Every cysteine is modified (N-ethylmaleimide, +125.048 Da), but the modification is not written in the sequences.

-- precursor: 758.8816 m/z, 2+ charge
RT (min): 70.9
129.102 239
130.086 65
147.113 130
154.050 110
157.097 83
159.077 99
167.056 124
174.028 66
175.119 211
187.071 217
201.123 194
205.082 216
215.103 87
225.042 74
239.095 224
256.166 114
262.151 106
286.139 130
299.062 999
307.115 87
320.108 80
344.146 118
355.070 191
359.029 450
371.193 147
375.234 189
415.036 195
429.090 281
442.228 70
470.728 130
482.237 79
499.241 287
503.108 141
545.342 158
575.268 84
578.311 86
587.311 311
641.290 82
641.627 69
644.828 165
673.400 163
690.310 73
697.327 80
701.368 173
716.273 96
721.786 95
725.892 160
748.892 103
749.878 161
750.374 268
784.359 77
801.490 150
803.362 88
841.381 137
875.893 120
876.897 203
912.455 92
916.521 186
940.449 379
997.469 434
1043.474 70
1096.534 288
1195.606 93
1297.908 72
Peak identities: 175.119 = y1; 201.123 = a2; 262.151 = y2; 344.146 = b3; 375.234 = y3; 545.342 = y5; 578.311 = y10-H2O²⁺; 587.311 = y10²⁺; 644.828 = y11²⁺; 673.400 = y6; 701.368 = y12²⁺; 716.273 = b6; 749.878 = precursor-H2O²⁺; 750.374 = precursor-NH3²⁺; 801.490 = y7; 916.521 = y8; 1043.474 = b9
Ranking:
1. DLDEQDKQAVLSR (0.99)
Molecular formula: C62H105N19O25; Monoisotopic mass: 1515.7529 Da; Precursor error: -2.8 ppm; Bond coverage: 11 of 12; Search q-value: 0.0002; From protein: Mitogen-activated protein kinase kinase kinase 4 (Mekk1, Q95YH7); Observed mass: 1515.749 Da

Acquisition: Source organism: Drosophila melanogaster. S2R+ cells depleted by dsRNA over 6 days, MG132 for 6 h before RIPA lysis; SILAC heavy/light lysates mixed 1:1, in-gel trypsin digestion, C18 StageTips; LC-MS/MS on Q Exactive Plus, MaxQuant quantification. Sample details: strain: S2R+; material: cells; genotype: control knockdown (lacZ dsRNA). The digestion used trypsin. MS2 spectra: HCD, acquired on Q Exactive Plus.